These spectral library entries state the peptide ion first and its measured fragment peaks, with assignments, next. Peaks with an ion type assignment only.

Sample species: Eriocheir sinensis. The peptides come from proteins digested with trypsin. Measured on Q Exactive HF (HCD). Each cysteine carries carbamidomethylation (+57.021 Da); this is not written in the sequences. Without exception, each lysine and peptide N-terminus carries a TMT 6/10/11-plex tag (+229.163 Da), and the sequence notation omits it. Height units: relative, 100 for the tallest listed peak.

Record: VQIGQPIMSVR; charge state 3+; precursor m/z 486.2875
101.071 22 immonium Q
104.053 2 immonium M
112.087 2 immonium R-NH3
158.092 5 y1-NH3
159.113 2 int SV-CO
171.113 2 int IG
175.119 20 y1
183.149 32 int PI-CO
186.087 11 int GQ
187.108 2 int SV
211.144 16 int PI
219.080 2 int MS
230.170 13 whole tag
238.118 2 y4-NH3^2
257.160 4 y2-NH3
274.187 3 y2
301.243 8 a1
329.238 27 b1
342.184 3 int PIM
344.192 4 y3-NH3
351.701 11 y6^2
361.219 11 y3
406.725 3 y7-H2O^2
429.216 3 int PIMS
429.302 6 a2
457.297 100 b2
475.232 5 y4-NH3
492.259 45 y4
542.385 9 a3
570.380 26 b3
605.343 19 y5
627.401 34 b4
684.386 2 y6-H2O
685.367 3 y6-NH3
702.395 70 y6
727.465 8 a5
755.459 19 b5
813.427 3 y7-NH3
830.454 2 y7
870.447 5 y8-NH3
Conf.: 0.99